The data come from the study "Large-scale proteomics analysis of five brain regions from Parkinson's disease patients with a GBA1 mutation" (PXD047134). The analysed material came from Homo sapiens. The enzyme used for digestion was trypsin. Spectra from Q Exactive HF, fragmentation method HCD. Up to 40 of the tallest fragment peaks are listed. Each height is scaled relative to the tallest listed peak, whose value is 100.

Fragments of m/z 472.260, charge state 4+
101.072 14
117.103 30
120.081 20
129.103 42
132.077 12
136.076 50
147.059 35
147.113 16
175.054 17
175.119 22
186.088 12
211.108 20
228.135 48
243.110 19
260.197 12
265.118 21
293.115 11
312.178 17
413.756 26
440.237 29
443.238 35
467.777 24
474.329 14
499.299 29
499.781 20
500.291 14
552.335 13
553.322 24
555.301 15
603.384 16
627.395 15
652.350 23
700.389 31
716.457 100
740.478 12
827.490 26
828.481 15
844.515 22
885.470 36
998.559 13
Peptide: QHSSTLESYLIKPVQR
Estimated probability: 0.90
Close rivals: n/a
Mods: none
Monoisotopic mass: 1885.0058 Da
Order not fixed by the main ion series: Q1-E7, S8-L10, P13-Q15
Explained peaks:
| m/z | ion |
|---|---|
| 175.12 | y1 |
| 499.30 | y4 |
| 627.40 | y5 |
| 740.48 | y6 |
| 552.34 | y9++ |
| 101.07 | a1 |
| 136.08 | imm(Y) |